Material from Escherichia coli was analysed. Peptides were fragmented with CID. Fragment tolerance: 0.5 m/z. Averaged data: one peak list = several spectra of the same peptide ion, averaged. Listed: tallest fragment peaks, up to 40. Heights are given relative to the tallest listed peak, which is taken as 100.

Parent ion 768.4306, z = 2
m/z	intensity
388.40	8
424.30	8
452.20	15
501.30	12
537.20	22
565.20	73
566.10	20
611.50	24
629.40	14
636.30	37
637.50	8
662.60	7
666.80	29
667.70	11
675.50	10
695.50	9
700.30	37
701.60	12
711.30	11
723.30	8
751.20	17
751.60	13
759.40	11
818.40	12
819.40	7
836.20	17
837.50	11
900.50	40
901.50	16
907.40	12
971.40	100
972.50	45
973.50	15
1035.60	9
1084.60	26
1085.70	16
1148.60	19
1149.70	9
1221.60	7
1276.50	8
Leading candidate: GEQHIASIAQIQLK
Certainty: 99%
PTMs: none | Calculated mass: 1534.8467 Da | Matched intensity: 79% | Cleavages seen: 12 of 13 | Protein match: Chaperone protein ClpB (clpB, P63284) | Species: Escherichia coli | Order not shown by the fragments: G1-E2
Labelled peaks: 388.40 (y3), 501.30 (y4), 629.40 (y5), 700.30 (y6), 900.50 (y8), 971.40 (y9), 1084.60 (y10), 1221.60 (y11), 611.50 (y11 2+), 675.50 (y12 2+), 452.20 (b4), 565.20 (b5), 636.30 (b6), 723.30 (b7), 907.40 (b9), 1035.60 (b10), 1148.60 (b11), 1276.50 (b12), 695.50 (b13 2+), 818.40 (b8-H2O), 537.20 (a5), 759.40 (p-H2O 2+), 566.10 (b5 isotope), 901.50 (y8 isotope), 972.50 (y9 isotope), 1085.70 (y10 isotope), 1149.70 (b11 isotope)